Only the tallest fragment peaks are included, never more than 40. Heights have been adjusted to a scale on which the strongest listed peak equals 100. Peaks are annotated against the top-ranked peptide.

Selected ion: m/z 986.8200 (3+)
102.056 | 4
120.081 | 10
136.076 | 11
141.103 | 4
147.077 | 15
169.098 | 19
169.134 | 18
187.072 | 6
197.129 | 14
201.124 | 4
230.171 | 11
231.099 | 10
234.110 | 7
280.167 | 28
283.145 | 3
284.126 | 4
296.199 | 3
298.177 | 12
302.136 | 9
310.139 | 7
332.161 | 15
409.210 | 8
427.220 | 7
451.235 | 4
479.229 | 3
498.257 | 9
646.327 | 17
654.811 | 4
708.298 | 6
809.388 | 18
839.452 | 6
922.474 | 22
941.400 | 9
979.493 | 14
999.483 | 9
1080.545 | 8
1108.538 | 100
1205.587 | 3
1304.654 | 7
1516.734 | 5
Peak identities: 1108.538 b8, 280.167 internal PVT-H2O, 922.474 b6, 169.098 internal PA, 809.388 b5, 169.134 internal PV-CO, 646.327 b4, 147.077 y1, 332.161 internal PAY, 197.129 internal PV, 979.493 b7, 298.177 internal PVT, 230.171 whole tag, 136.076 immonium Y, 231.099 internal TE, 120.081 immonium F, 302.136 internal TEA, 941.400 y8, 498.257 internal PVTEA, 1080.545 a8, 1304.654 b10, 234.110 y2, 427.220 internal EPVT, 187.072 internal GE, 708.298 internal PAYFND, 1516.734 b12-H2O, 201.124 internal VT, 141.103 internal PA-CO, 284.126 internal GEP, 102.056 immonium E, 479.229 internal PAYF, 1205.587 b9
Rank 1: (tmt)-TAEDYLGEPVTEAVITVPAYFNDSQ (90%)
Calculated mass: 2957.4385 Da
Precursor error: -0.1 ppm
Backbone bonds with an ion: 10 of 24
Protein's organism: Cupriavidus necator
Termini: one end was not made by the enzyme

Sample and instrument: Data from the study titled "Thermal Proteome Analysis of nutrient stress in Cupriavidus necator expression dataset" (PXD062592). Sample: Cupriavidus necator H16. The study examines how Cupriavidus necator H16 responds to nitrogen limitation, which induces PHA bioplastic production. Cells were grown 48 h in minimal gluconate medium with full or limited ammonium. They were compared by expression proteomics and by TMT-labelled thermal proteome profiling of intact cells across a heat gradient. Experimental condition: strain: H16; material: cells. Proteins were subjected to digestion with trypsin. Instrument of acquisition: Q Exactive. Peaks come from MaxQuant's processed lists, in which most multiply charged fragments are given as 1+.